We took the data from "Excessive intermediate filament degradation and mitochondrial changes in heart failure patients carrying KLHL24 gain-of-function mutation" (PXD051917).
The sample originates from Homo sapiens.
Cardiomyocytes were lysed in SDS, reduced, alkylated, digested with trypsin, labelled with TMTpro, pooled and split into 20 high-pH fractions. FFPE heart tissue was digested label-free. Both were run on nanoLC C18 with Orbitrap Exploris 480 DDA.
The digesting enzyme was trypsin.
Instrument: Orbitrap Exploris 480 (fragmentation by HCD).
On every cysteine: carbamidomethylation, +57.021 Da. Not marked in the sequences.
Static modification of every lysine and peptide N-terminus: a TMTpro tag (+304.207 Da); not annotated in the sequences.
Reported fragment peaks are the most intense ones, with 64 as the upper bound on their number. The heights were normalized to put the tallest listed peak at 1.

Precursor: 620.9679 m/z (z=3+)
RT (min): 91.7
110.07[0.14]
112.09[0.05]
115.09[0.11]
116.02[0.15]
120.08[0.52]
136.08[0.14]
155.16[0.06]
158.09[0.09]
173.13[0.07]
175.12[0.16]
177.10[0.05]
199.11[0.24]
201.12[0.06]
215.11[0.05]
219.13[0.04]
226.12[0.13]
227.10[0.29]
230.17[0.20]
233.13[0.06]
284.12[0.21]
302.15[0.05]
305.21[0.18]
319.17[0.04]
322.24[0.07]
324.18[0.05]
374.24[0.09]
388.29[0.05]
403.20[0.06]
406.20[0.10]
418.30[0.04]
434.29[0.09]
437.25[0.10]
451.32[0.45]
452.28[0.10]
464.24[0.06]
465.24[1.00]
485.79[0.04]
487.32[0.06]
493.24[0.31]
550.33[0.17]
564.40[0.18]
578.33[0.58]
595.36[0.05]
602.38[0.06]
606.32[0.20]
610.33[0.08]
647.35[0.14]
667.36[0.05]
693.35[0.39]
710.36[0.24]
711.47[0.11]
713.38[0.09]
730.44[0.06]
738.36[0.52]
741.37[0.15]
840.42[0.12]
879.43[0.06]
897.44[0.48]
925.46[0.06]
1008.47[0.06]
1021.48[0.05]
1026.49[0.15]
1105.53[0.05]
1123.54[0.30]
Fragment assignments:
ion	m/z
b1	465.24
b2	578.33
b3	738.36
immonium F	120.08
y9	897.44
y7	693.35
y5	493.24
y11	1123.54
internal-PE	227.10
a3	710.36
internal-PE-CO	199.11
internal-PEG	284.12
y6	606.32
cleaved tag	305.21
a2	550.33
y1	175.12
y10	1026.49
y8	840.42
a1	437.25
y4	406.20
y1-NH3	158.09
internal-SL-CO	173.13
y10-H2O	1008.47
y9-H2O	879.43
internal-SL	201.12
y3-NH3	302.15
b6	1021.48
y11-H2O	1105.53
immonium R-NH3	112.09
y2-NH3	215.11
y3	319.17
Best match: CLCPEGFSLSSSGR (99%)
Modified residues: only the fixed ones; Molecular formula: C71[13C]7H126N20[15N]2O26S2; Monoisotopic mass: 1859.8831 Da; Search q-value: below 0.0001; Taxon: Homo sapiens; Observed mass: 1859.882 Da; Residues whose order the peaks leave open: S12-G13